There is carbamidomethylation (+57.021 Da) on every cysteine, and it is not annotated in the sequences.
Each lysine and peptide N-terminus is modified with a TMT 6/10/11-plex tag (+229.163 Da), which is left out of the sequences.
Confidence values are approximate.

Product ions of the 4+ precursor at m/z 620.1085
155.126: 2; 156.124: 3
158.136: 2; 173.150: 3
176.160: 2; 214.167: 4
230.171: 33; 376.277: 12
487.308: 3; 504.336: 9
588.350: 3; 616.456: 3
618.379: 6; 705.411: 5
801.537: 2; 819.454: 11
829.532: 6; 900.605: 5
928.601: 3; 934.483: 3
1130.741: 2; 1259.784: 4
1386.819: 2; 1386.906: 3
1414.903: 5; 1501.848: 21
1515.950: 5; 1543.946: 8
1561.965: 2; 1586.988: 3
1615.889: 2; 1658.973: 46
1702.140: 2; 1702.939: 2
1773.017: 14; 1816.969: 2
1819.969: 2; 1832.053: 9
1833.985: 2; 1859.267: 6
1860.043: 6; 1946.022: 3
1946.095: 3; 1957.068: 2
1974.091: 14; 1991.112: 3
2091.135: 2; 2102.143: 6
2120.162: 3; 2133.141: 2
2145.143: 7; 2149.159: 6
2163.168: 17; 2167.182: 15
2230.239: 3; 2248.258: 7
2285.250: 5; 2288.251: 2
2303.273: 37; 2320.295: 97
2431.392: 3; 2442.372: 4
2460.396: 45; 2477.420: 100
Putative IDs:
1) GKGQVKEEDNSNQK: very strong
Modified residues: only the fixed ones; Elemental formula: C94[13C]16H185N25[15N]4O34; Theoretical neutral mass: 2476.4057 Da; Intensity explained: 50%; Backbone bonds with an ion: 10 of 13; Protein match: Glutamine and serine-rich protein 1 (QSER1, Q2KHR3); Protein positions: 1078-1091; Stretches of unproven order: G1-K2, G3-Q4, K6-E7
Fragment annotation:
230.171	whole tag
376.277	y1
487.308	y2-NH3
504.336	y2
616.456	a2
618.379	y3
705.411	y4
801.537	a4
819.454	y5
829.532	b4
900.605	a5
928.601	b5
934.483	y6
1386.906	a7
1414.903	b7
1515.950	a8
1543.946	b8
1658.973	b9
1773.017	b10
1832.053	a11
1833.985	y12
1860.043	b11
1946.095	a12
1957.068	b12-NH3
1974.091	b12
2102.143	b13
2477.420	p

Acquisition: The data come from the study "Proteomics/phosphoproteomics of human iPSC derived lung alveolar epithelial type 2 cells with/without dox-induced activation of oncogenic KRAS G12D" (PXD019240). The sample was sourced from Homo sapiens. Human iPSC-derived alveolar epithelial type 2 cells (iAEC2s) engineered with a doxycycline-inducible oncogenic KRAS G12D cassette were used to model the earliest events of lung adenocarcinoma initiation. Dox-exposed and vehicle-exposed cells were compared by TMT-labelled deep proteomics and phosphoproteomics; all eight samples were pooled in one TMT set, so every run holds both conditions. Protein digestion was performed with trypsin. The mass spectrometer used for acquisition was Q Exactive HF-X. Where isotope peaks gave a fragment's charge, it was converted to its singly charged m/z.